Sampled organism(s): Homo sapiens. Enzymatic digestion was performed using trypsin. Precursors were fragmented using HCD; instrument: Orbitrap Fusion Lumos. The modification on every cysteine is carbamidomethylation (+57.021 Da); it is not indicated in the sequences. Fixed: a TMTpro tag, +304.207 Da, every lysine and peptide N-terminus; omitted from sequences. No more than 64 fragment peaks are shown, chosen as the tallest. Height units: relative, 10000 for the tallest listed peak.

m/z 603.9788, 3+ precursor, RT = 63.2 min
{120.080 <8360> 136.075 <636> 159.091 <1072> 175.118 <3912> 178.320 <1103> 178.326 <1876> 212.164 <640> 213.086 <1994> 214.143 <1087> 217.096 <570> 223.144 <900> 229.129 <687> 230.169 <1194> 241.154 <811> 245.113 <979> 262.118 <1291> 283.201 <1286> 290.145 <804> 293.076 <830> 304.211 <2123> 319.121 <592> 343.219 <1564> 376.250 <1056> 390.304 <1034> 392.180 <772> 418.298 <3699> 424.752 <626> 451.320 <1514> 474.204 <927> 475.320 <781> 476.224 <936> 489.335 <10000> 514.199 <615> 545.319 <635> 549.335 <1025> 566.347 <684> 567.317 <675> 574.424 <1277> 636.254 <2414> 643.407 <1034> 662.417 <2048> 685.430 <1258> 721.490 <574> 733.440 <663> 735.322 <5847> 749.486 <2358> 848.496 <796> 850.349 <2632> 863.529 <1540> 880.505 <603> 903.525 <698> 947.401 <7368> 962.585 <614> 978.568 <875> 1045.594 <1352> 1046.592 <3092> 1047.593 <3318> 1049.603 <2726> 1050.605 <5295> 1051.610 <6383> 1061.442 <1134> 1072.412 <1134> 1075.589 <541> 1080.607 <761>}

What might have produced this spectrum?
LALFNPDVCWDR - 99%

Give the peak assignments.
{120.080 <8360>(imm. F) 136.075 <636>(?) 159.091 <1072>(imm. W) 175.118 <3912>(y1) 178.320 <1103>(?) 178.326 <1876>(?) 212.164 <640>(?) 213.086 <1994>(internal-PD) 214.143 <1087>(?) 217.096 <570>(?) 223.144 <900>(?) 229.129 <687>(?) 230.169 <1194>(?) 241.154 <811>(?) 245.113 <979>(?) 262.118 <1291>(internal-FN) 283.201 <1286>(?) 290.145 <804>(y2) 293.076 <830>(?) 304.211 <2123>(?) 319.121 <592>(?) 343.219 <1564>(?) 376.250 <1056>(?) 390.304 <1034>(a1) 392.180 <772>(?) 418.298 <3699>(b1) 424.752 <626>(?) 451.320 <1514>(?) 474.204 <927>(y7 2+) 475.320 <781>(?) 476.224 <936>(y3) 489.335 <10000>(b2) 514.199 <615>(?) 545.319 <635>(?) 549.335 <1025>(?) 566.347 <684>(?) 567.317 <675>(?) 574.424 <1277>(a3) 636.254 <2414>(y4) 643.407 <1034>(?) 662.417 <2048>(?) 685.430 <1258>(?) 721.490 <574>(a4) 733.440 <663>(?) 735.322 <5847>(y5) 749.486 <2358>(b4) 848.496 <796>(?) 850.349 <2632>(y6) 863.529 <1540>(b5) 880.505 <603>(?) 903.525 <698>(?) 947.401 <7368>(y7) 962.585 <614>(?) 978.568 <875>(?) 1045.594 <1352>(?) 1046.592 <3092>(?) 1047.593 <3318>(?) 1049.603 <2726>(?) 1050.605 <5295>(?) 1051.610 <6383>(?) 1061.442 <1134>(y8) 1072.412 <1134>(?) 1075.589 <541>(?) 1080.607 <761>(?)}

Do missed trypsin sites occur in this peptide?
Missed cleavages: none.

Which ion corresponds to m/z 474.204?
The signal at m/z 474.204 is annotated y7 2+: the last 7 residues (PDVCWDR), charge 2+.

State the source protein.
Cytochrome c oxidase subunit NDUFA4 (NDUFA4, O00483), residues 36 to 47.